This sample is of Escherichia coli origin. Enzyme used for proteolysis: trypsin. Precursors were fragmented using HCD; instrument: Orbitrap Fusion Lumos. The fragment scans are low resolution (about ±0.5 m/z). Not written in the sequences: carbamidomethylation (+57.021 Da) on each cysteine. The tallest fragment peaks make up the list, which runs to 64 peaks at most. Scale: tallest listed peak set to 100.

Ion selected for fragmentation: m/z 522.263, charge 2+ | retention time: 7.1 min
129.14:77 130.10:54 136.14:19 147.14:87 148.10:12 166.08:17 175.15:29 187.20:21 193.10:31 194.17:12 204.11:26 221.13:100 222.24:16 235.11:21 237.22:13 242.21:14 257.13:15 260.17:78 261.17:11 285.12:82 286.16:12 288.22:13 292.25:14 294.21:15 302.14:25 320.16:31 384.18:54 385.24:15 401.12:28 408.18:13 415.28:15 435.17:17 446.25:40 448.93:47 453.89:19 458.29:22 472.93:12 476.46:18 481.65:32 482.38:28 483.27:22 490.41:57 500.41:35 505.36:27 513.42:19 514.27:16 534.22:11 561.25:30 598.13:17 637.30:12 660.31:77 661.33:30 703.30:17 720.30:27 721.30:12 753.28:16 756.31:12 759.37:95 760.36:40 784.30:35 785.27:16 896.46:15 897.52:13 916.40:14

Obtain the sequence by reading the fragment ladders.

For precursor m/z 522.263 and charge 2+: neutral mass 1042.511 Da.

Starting from water plus a proton (19.018), the y series reads from the C-terminus:
y1 147.14: +128.12 = K/Q
y2 260.17: +113.03 = L/I
y? 446.25: +186.08 = a gap (could be W, or A + D, or E + G, or S + V, in either order)
y? 561.25: +115.00 = D
y? 660.31: +99.06 = V
y? 759.37: +99.06 = V
y? 896.46: +137.09 = H
The last y ion falls 147.06 short of MH+, which corresponds to maybe F, or M(+15.99)

b ladder, starting at 1.007 for a proton, read from the N-terminus:
b2 285.12: +284.11 = a gap (could be F + H, or H + M(+15.99), or K/Q + R, in either order)
b3 384.18: +99.06 = V
b? 784.30: +400.12 = an unread stretch
Difference between MH+ less water and the last b ion: 241.21 = a gap (could be K/Q + L/I, in either order)

The steps fix [147.06 Da]HVVD[186.08 Da]L(K/Q), where a mass stands for residues that they leave open. Leu and Ile weigh the same, so both are written L.

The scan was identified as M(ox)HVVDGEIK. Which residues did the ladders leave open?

147.06 Da is M(ox), whose residues add up to 147.035.
186.08 Da is GE, whose residues add up to 186.064.
Peptide mass: 1042.512 Da (calculated).

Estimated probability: 99%
Assignments: y_1 147.14; y_2 260.17; y_4 446.25; y_5 561.25; y_6 660.31; y_7 759.37; y_8 896.46; y_8^2+ 448.93; b_2 285.12; b_3 384.18; b_7 784.30; y_1-H2O 129.14; b_6-H2O 637.30; a_2 257.13; a_7 756.31; y_2-H2O or b_4^2+ 242.21; precursor-H2O^2+ 513.42; b_3 isotope 385.24; y_6 isotope 661.33; y_7 isotope 760.36; b_7 isotope 785.27